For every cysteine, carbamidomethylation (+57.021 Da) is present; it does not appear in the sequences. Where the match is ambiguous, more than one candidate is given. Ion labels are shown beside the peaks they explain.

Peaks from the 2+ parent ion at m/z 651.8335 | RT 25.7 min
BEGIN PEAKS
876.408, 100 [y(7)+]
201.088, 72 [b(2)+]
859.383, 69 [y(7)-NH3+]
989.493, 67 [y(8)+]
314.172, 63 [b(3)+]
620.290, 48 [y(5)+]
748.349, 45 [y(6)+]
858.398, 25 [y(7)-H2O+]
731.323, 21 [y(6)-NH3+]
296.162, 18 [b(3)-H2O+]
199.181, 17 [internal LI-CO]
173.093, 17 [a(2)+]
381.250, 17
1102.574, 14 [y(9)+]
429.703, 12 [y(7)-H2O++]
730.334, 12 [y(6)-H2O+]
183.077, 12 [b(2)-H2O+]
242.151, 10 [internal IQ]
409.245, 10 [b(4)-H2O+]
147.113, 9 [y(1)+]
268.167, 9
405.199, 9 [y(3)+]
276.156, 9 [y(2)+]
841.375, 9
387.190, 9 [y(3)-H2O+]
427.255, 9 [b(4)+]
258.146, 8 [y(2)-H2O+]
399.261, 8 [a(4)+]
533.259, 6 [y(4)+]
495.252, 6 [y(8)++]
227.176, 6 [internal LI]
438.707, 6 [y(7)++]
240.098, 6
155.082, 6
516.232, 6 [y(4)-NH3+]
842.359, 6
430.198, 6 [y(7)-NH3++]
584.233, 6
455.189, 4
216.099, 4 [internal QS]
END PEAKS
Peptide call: EALIQQSQEQ[Deamidated]K (0.99)
Formula: C54H91N15O22; Calculated monoisotopic mass: 1301.6463 Da; Mass error: +4.7 ppm; Backbone bonds with an ion: 9 of 10; Source protein: Coiled-coil domain-containing protein 91 (CCDC91, Q7Z6B0); Protein positions: 275-285; Measured neutral mass: 1301.652 Da; Residues the ladder does not order: E1-A2

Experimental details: The sample under study is from Homo sapiens. Digestion: trypsin. Fragmentation = HCD.